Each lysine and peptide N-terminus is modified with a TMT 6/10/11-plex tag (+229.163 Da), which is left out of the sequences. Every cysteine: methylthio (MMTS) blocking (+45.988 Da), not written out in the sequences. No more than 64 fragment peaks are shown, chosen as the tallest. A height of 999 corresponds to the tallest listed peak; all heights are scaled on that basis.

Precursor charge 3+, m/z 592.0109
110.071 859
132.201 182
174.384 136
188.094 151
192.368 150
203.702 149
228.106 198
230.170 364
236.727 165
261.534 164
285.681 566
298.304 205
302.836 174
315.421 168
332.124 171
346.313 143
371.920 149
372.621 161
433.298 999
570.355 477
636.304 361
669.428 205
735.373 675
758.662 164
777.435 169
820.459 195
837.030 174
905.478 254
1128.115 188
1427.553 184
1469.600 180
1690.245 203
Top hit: LCSGVLGTVVHGK (firm, 99%)
Molecular formula: C72[13C]8H138N18[15N]2O20S2 | Theoretical neutral mass: 1773.0047 Da | Precursor error: +3.5 ppm | Protein match: Mitochondrial carrier homolog 2 (MTCH2, G1SQW0) | Residues whose order the peaks leave open: L1-G4, L6-G7, T8-V9, G12-K13
Assignments: imm H (110.071) | tag ion (230.170) | y3(2+) (285.681) | y2 (433.298) | y3 (570.355) | b4 (636.304) | y4 (669.428) | b5 (735.373) | b7 (905.478)

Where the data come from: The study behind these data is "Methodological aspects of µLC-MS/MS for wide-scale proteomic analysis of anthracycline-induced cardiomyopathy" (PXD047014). Source organism: Oryctolagus cuniculus. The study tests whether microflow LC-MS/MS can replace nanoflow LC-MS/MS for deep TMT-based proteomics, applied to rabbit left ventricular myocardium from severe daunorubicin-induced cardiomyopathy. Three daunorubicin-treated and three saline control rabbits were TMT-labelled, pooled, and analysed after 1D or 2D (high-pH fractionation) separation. Experimental condition: strain: New Zealand White; material: left ventricular myocardium; tmt channels: daunorubicin-treated and saline control, 3 animals each. Protease: trypsin. Spectra were recorded on Q Exactive using HCD fragmentation.